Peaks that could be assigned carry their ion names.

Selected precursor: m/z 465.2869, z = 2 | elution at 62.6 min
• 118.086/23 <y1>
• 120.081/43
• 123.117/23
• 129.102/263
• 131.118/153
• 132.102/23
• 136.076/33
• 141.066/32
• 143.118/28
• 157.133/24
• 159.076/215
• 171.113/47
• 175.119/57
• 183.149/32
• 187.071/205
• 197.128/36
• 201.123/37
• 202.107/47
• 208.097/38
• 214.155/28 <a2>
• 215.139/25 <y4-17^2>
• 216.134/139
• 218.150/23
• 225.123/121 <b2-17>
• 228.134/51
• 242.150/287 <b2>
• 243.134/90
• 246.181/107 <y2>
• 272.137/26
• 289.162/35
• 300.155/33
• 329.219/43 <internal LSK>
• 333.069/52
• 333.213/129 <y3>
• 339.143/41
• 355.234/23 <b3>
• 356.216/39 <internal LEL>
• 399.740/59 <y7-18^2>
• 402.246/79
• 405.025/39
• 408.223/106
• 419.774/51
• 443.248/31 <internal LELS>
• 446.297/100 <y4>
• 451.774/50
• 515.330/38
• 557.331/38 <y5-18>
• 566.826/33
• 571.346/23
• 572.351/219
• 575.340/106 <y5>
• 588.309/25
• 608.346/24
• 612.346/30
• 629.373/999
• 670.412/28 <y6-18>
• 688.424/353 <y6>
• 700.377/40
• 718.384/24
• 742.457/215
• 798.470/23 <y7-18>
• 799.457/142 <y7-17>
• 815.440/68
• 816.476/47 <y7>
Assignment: LQLELSKV (99%)
Molecular formula: C42H76N10O13
Explained intensity: 31%
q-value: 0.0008
Taxon: Homo sapiens
Neutral mass: 928.559 Da
Order taken from the database: none
Likely also present: DALGGLLNR/2 at m/z 464.76, with 175.12 [y1], 187.07 [b2], 289.16 [y2], 300.16 [b3], 402.25 [y3], 515.33 [y4], 572.35 [y5], 629.37 [y6], 742.46 [y7]

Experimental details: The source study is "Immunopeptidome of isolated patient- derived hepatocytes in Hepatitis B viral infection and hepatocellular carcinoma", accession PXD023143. Material from Homo sapiens was analysed. Recorded for this sample: extract: HLA-I bound peptides (immunoprecipitation). There was no protease digestion in this experiment. The fragmentation method was HCD, and the measurements were made on Orbitrap Fusion Lumos.